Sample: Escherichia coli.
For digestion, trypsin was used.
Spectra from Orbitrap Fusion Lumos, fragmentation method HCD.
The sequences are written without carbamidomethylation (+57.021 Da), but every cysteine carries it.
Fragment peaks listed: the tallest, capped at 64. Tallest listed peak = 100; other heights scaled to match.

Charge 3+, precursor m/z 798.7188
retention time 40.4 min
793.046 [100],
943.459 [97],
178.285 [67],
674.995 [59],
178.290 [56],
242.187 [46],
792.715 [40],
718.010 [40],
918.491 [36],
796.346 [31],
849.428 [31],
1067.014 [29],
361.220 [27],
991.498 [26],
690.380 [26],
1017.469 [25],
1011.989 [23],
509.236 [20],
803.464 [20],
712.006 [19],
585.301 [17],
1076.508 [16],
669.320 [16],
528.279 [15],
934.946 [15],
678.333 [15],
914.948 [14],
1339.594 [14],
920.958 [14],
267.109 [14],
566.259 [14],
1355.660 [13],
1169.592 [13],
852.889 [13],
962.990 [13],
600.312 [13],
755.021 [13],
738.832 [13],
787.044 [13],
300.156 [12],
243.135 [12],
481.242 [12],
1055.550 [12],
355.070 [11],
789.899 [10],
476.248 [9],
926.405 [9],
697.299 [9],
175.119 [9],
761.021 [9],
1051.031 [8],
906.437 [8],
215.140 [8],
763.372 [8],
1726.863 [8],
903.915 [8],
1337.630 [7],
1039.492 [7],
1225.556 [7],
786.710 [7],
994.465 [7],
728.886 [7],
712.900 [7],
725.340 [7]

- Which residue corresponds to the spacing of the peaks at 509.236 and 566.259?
  Measured gap 57.023 versus residue mass 57.021: a match to glycine (G).

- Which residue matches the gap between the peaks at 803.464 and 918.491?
  The separation is 115.027, consistent with aspartate (D) at residue mass 115.027.

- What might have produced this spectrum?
  LEEHGMTQLGENHDITLDVSR
Reliability: 0.99

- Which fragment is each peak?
  y1	175.119
y3	361.220
y4	476.248
y6	690.380
y7	803.464
y8	918.491
y9	1055.550
y9^2	528.279
y10	1169.592
y10^2	585.301
y12	1355.660
y12^2	678.333
y15^2	849.428
y16^2	914.948
y17^2	943.459
y18^2	1011.989
y18^3	674.995
y19^2	1076.508
y19^3	718.010
y20^3	761.021
b2	243.135
b4	509.236
b5	566.259
b6	697.299
b8	926.405
b9	1039.492
b11	1225.556
b12	1339.594
b13^2	738.832
b14^2	796.346
b15^2	852.889
b18^2	1017.469
y14-H2O^2	789.899
y16-NH3^2	906.437
y17-NH3^2	934.946
a2	215.140
a4	481.242
prec-H2O^3	792.715
prec-NH3^3	793.046
int EH	267.109
int LGE	300.156